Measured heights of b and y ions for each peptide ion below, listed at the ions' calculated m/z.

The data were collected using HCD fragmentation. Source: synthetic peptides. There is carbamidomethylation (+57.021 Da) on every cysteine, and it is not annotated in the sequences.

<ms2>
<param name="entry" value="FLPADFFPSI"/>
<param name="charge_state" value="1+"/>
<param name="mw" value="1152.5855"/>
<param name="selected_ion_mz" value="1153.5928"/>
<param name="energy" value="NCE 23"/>
<mz_array>316.187 463.255 544.277 610.324 691.345 838.413 893.440 935.466 1022.498</mz_array>
<intensity_array>14 15 4 3 18 100 57 4 5</intensity_array>
<assignment>"y3" "y4" "b5" "y5" "b6" "b7" "y8" "b8" "b9"</assignment>
</ms2>

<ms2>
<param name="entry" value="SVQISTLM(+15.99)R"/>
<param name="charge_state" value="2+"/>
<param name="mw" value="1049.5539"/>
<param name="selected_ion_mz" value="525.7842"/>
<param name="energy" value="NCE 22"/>
<mz_array>175.119 187.108 312.163 315.166 322.154 428.250 432.734 435.238 482.268 515.282 536.286 616.330 623.318 736.402 864.461</mz_array>
<intensity_array>4 40 5 75 7 21 94 17 2 16 45 2 100 63 60</intensity_array>
<assignment>"y1" "b2" "y5²⁺" "b3" "y2" "b4" "y7²⁺" "y3" "y8²⁺" "b5" "y4" "b6" "y5" "y6" "y7"</assignment>
</ms2>

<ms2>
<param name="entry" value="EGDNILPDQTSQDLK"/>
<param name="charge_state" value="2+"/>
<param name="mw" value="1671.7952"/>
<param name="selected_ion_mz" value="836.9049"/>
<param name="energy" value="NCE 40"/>
<mz_array>147.113 187.071 260.197 302.098 375.224 416.141 503.282 516.254 529.225 590.314 642.309 691.362 819.421 934.448 1031.500 1144.584</mz_array>
<intensity_array>45 9 72 28 33 53 23 8 49 64 4 37 21 18 100 26</intensity_array>
<assignment>"y1" "b2" "y2" "b3" "y3" "b4" "y4" "y9²⁺" "b5" "y5" "b6" "y6" "y7" "y8" "y9" "y10"</assignment>
</ms2>

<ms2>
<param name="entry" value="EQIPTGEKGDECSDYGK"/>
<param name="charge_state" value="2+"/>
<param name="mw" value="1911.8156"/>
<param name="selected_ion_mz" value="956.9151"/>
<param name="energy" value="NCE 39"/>
<mz_array>147.113 204.134 258.108 367.198 371.193 482.225 569.257 579.740 723.296 729.287 771.822 858.330 973.357 1030.378 1158.473 1287.516 1344.537 1445.585 1542.638</mz_array>
<intensity_array>13 36 100 38 4 8 10 3 5 12 13 13 6 31 18 3 13 3 17</intensity_array>
<assignment>"y1" "y2" "b2" "y3" "b3" "y4" "y5" "y10²⁺" "y13²⁺" "y6" "y14²⁺" "y7" "y8" "y9" "y10" "y11" "y12" "y13" "y14"</assignment>
</ms2>

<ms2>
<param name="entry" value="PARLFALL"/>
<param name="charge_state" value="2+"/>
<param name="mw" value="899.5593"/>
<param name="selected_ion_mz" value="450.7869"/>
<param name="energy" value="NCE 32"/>
<mz_array>132.102 245.186 293.179 325.198 328.698 438.282 585.351 656.388 732.477 769.472 803.514</mz_array>
<intensity_array>27 10 7 6 15 3 17 100 2 32 5</intensity_array>
<assignment>"y1" "y2" "b5²⁺" "b3" "b6²⁺" "b4" "b5" "b6" "y6" "b7" "y7"</assignment>
</ms2>

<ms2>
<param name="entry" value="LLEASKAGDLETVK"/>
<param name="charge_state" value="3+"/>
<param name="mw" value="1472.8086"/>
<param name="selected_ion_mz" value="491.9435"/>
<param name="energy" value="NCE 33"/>
<mz_array>147.113 227.175 246.181 347.229 476.271 480.772 524.288 559.806 589.356 624.328 680.870 704.383 761.404 832.441 960.536 1047.568 1118.605</mz_array>
<intensity_array>35 43 16 24 8 24 29 44 24 100 54 7 58 95 16 17 8</intensity_array>
<assignment>"y1" "b2" "y2" "y3" "y4" "y9²⁺" "y10²⁺" "y11²⁺" "y5" "y12²⁺" "y13²⁺" "y6" "y7" "y8" "y9" "y10" "y11"</assignment>
</ms2>

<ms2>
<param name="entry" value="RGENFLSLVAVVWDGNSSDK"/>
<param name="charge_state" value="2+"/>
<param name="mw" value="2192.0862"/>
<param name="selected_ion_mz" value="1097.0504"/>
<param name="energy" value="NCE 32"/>
<mz_array>147.113 262.140 349.172 436.204 544.298 593.833 604.284 607.268 717.368 722.295 804.400 908.374 917.484 1007.443 1016.552 1087.589 1177.548 1186.658 1276.617 1285.726 1389.701 1471.806 1586.833 1757.897</mz_array>
<intensity_array>27 15 15 29 21 10 17 100 11 61 15 77 21 72 47 48 38 95 12 87 9 28 75 10</intensity_array>
<assignment>"y1" "y2" "y3" "y4" "b10²⁺" "b11²⁺" "b5" "y6" "b6" "y7" "b7" "y8" "b8" "y9" "b9" "b10" "y11" "b11" "y12" "b12" "y13" "b13" "b14" "b16"</assignment>
</ms2>

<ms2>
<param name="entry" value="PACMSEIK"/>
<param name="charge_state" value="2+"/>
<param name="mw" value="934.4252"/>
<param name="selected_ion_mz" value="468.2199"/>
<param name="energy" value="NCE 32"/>
<mz_array>147.113 169.097 260.197 329.128 384.175 389.239 460.168 476.271 547.200 607.312 676.243 767.343 789.327 838.380</mz_array>
<intensity_array>44 42 48 38 6 6 12 24 7 27 17 75 2 100</intensity_array>
<assignment>"y1" "b2" "y2" "b3" "y6²⁺" "y3" "b4" "y4" "b5" "y5" "b6" "y6" "b7" "y7"</assignment>
</ms2>

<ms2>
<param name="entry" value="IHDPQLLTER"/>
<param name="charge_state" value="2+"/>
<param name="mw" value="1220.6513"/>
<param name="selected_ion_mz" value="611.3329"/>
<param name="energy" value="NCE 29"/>
<mz_array>175.119 251.150 366.177 405.209 428.748 518.293 554.791 591.289 631.377 704.373 759.436 856.489 971.516 1108.575</mz_array>
<intensity_array>4 44 37 2 2 4 42 1 3 2 2 100 56 1</intensity_array>
<assignment>"y1" "b2" "b3" "y3" "y7²⁺" "y4" "y9²⁺" "b5" "y5" "b6" "y6" "y7" "y8" "y9"</assignment>
</ms2>

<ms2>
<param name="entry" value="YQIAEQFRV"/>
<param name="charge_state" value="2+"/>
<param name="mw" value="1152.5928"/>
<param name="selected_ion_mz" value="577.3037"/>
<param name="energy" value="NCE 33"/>
<mz_array>274.187 292.129 405.213 421.256 549.314 678.357 749.394 862.478 990.537</mz_array>
<intensity_array>4 72 5 6 18 20 75 100 6</intensity_array>
<assignment>"y2" "b2" "b3" "y3" "y4" "y5" "y6" "y7" "y8"</assignment>
</ms2>

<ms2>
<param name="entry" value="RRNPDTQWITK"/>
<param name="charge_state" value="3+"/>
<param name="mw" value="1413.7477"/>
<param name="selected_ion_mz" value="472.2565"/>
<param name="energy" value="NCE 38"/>
<mz_array>147.113 157.108 214.130 248.160 262.656 313.210 320.170 361.245 370.694 427.252 434.723 524.305 527.763 547.324 584.305 634.828 639.332 740.380 776.430 868.438 1054.518</mz_array>
<intensity_array>31 3 5 21 1 3 69 2 17 3 100 1 48 3 6 1 6 2 1 9 3</intensity_array>
<assignment>"y1" "b2²⁺" "b3²⁺" "y2" "b4²⁺" "b2" "b5²⁺" "y3" "b6²⁺" "b3" "b7²⁺" "b4" "b8²⁺" "y4" "b9²⁺" "b10²⁺" "b5" "b6" "y6" "b7" "b8"</assignment>
</ms2>